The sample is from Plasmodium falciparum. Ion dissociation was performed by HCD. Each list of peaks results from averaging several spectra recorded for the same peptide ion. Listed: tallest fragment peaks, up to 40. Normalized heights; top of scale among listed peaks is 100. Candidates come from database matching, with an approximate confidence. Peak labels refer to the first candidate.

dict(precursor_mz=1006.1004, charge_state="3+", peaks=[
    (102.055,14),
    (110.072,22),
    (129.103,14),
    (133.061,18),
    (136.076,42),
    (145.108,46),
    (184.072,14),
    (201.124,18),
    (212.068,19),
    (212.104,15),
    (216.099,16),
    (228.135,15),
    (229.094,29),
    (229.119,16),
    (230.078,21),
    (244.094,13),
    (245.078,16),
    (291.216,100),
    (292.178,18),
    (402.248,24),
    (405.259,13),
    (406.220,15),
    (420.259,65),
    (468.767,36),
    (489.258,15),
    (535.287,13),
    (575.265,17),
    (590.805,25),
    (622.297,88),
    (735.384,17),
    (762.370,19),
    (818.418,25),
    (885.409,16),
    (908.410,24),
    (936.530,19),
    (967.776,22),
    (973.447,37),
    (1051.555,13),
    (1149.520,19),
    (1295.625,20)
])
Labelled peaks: 291.216 is y1, 420.259 is y2, 535.287 is y3, 936.530 is y5, 468.767 is y5++, 1051.555 is y6, 590.805 is y7++, 1295.625 is y8, 762.370 is y10++, 885.409 is y12++, 292.178 is b1, 406.220 is b2, 622.297 is b4, 735.384 is b5, 402.248 is y2-H2O, 489.258 is b3-H2O, 818.418 is b6-H2O, 1149.520 is b9-H3PO4, 973.447 is prec-H3PO4+++, 201.124 is internal-DL-CO, 216.099 is internal-NT, 229.119 is internal-DL, 245.078 is internal-DE, 102.055 is immonium E, 145.108 is intact tag
Shortlist:
1. [iTRAQ4plex]-FNTDLTES[Phospho]DMDEVDEDEK[iTRAQ4plex]DEK[iTRAQ4plex] - toss-up
2. [iTRAQ4plex]-FNTDLT[Phospho]ESDMDEVDEDEK[iTRAQ4plex]DEK[iTRAQ4plex] - toss-up
The fragments leave the site open.